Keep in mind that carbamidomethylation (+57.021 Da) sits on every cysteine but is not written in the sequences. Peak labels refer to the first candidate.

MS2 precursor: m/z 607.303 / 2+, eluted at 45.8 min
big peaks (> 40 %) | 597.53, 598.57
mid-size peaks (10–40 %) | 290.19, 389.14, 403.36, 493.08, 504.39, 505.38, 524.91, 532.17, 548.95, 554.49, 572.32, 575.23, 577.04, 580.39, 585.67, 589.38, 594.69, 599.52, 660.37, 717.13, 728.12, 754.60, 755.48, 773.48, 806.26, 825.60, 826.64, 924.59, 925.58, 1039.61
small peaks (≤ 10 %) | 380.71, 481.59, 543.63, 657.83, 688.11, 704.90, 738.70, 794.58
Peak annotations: y(3) (403.36); y(4) (504.39); y(6) (754.60); y(7) (825.60); b(3) (389.14); b(5) (597.53); b(9) (1039.61); b(2) or y(2) (290.19); b(8) or y(8) (924.59); precursor-18^2+ (598.57); y(6) M+1 (755.48)
Likeliest peptide: CEVAHITLDR [confident]
Modified residues: only the fixed ones
Elemental formula: C50H84N16O17S
Theoretical neutral mass: 1212.5921 Da
Matched intensity: 41%
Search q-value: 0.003

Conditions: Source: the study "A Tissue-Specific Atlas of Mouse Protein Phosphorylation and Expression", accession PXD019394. Sample: Mus musculus. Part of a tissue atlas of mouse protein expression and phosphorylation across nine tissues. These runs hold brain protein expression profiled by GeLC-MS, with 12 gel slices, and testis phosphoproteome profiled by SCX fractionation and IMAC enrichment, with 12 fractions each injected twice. Sample details: run type: fraction series; material: brain; extract: whole proteome, in-gel tryptic digest; fraction: 5. The protease here was trypsin. The instrument in this experiment was LTQ Orbitrap; ions were fragmented by CID. Fragment m/z values are accurate only to about 0.5.